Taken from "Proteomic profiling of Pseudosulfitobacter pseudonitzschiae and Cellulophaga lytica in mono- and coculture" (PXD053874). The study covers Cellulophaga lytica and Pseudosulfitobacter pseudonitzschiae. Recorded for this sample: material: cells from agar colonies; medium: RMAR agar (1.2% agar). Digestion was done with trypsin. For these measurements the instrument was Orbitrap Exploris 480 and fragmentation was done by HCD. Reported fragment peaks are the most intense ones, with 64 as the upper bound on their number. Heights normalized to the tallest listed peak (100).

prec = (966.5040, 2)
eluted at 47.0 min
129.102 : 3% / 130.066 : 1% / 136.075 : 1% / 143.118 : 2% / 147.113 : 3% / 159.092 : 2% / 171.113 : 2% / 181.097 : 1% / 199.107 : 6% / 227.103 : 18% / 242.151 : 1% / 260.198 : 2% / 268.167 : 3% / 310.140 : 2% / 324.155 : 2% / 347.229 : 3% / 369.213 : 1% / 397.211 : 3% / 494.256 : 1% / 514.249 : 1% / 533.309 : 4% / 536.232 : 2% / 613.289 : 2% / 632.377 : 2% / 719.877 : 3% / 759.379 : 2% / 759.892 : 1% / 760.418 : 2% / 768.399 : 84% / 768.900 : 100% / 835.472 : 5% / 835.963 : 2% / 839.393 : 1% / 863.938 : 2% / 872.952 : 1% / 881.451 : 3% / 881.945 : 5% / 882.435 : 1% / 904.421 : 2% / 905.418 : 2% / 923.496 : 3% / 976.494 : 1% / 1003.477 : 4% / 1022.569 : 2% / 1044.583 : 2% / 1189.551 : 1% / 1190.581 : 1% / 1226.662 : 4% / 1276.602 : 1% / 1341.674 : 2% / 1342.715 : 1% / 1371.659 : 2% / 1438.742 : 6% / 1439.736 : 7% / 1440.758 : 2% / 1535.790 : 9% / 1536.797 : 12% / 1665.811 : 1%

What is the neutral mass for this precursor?
Evaluating 2 × (m/z − 1.00728) gives 1930.993 Da.

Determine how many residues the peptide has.
17 amino acid residues.

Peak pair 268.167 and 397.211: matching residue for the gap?
Gap 129.044: glutamate (E), residue mass 129.043.

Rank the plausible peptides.
GLPEPPDGFVYQVWSLK (high, 99%)

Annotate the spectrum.
y1-H2O 129.102 | imm(Y) 136.075 | a2 143.118 | y1 147.113 | imm(W) 159.092 | b2 171.113 | int(PE-CO) 199.107 | int(PE) 227.103 | y2 260.198 | b3 268.167 | int(PPD) 310.140 | int(PEP) 324.155 | y3 347.229 | a4 369.213 | b4 397.211 | y4 533.309 | y5 632.377 | y12++ 719.877 | y13-NH3++ 759.892 | y13++ 768.399 | y13++ 13C 768.900 | y15++ 881.451 | y15++ 13C 881.945 | y7 923.496 | y8 1022.569 | y10 1226.662 | y11 1341.674 | y12 1438.742 | y12 13C 1439.736 | y13 1535.790 | y13 13C 1536.797